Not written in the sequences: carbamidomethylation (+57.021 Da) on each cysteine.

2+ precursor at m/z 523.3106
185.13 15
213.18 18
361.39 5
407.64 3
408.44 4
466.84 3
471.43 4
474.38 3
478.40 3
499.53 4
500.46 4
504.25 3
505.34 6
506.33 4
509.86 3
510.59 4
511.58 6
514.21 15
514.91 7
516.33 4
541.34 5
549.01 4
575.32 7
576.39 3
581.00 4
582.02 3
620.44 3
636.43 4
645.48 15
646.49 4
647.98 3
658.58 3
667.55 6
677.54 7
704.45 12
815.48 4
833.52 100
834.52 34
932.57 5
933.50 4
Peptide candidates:
- IVEETLTLK (0.99)
Modified residues: none; Precursor mass error: -0.0 ppm; Explained intensity: 68%; Cleavages seen: 6 of 8; Precursor neutral mass: 1044.607 Da
What each peak is: 185.13 -> a2, 213.18 -> b2, 361.39 -> y3, 466.84 -> y8++, 471.43 -> b4, 474.38 -> y4, 514.21 -> parent-H2O++, 575.32 -> y5, 576.39 -> y5 iso1, 667.55 -> b6-H2O, 704.45 -> y6, 815.48 -> y7-H2O, 833.52 -> y7, 834.52 -> y7 iso1, 932.57 -> y8, 933.50 -> y8 iso1

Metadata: The sample under study is from Magallana gigas. The sample: material: gill mitochondria; extract: phosphoprotein-enriched mitochondrial proteins. The proteins underwent trypsin digestion. MS2 resolution: low (0.5 m/z tolerance).